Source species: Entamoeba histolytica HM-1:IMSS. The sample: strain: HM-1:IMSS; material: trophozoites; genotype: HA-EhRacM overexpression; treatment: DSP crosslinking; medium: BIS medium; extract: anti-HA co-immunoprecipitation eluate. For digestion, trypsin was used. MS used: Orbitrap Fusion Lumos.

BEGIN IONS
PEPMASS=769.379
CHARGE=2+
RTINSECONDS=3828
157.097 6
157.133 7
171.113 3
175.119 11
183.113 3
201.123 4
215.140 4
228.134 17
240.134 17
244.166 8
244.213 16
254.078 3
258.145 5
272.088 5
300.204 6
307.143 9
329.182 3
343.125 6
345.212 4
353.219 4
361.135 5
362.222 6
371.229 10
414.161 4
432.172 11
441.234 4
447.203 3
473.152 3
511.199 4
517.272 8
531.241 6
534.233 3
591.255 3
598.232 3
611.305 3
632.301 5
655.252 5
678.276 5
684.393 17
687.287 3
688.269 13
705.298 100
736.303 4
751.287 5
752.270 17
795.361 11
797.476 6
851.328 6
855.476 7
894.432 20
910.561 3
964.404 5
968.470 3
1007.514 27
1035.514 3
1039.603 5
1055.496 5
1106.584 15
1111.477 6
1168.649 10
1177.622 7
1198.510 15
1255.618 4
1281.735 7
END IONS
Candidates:
1) DSSAAVIVYDINDR, very high
Matched intensity: 26%
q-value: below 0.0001
Neutral mass: 1536.743 Da
Stretches of unproven order: D1-A4, I11-D13
Fragment matches: [(175.12, "y1"), (272.09, "b3-H2O"), (329.18, "SAAV internal"), (343.13, "b4-H2O"), (361.14, "b4"), (414.16, "b5-H2O"), (432.17, "b5"), (517.27, "y4"), (531.24, "b6"), (632.30, "y5"), (795.36, "y6"), (894.43, "y7"), (1007.51, "y8"), (1106.58, "y9"), (1177.62, "y10")]
Probably mixed in: EKIEEIIPEITPK [z=2] - y2 244.17, b2 258.15, y3 345.21, b3 371.23, y6 684.39, y7 797.48, b7 855.48, y8 910.56, y9 1039.60, y10 1168.65, y11 1281.74